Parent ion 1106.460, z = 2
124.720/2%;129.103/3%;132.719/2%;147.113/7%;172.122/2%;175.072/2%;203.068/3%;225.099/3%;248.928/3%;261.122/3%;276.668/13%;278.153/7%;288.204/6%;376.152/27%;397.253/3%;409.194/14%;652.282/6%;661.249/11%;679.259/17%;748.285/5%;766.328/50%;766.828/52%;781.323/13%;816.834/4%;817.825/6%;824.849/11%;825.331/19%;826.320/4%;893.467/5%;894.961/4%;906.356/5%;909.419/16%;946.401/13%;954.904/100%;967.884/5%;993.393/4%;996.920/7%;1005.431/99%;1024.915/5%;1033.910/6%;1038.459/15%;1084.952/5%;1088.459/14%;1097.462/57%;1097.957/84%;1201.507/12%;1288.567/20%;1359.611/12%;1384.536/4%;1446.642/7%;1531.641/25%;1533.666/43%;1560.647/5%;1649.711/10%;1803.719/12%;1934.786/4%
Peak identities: y1 +K at 147.113; y2 +M at 278.153; y3 +M at 409.194; y5 +NE at 652.282; y6 +E at 781.323; y7 +K at 909.419; y8 +E at 1038.459; y9 +Y at 1201.507; y10 +S at 1288.567; y11 +A at 1359.611; y12 +S at 1446.642; y13 +S at 1533.666; y14++ +D at 824.849; y16++ +PY at 954.904; y17++ +T at 1005.431; b2 +SD at 203.068; b6 at 679.259; b14 at 1560.647; b16 +NE at 1803.719; b17 +M at 1934.786; b17++ at 967.884; y1-H2O at 129.103; y2-NH3 at 261.122; y16-NH3++ at 946.401; y17-NH3++ at 996.920; b6-H2O at 661.249; b7-H2O at 748.285; b9-H2O at 906.356; b10-H2O at 993.393; a2 at 175.072; precursor-H2O++ at 1097.462; precursor-NH3++ at 1097.957; int PYD at 376.152
Best match: SDTPYDSSASYEKENEMMK
How sure: almost certain
Modifications: none
Formula: C91H138N22O38S2
Share of listed intensity explained: 72%
Cleavages seen: 15 of 18
Protein: DNA-binding protein Ikaros (IKZF1, Q13422)
Order not fixed by the main ion series: S1-D2, P4-Y5, N15-E16

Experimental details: Origin (species): Homo sapiens. The data were collected using HCD fragmentation.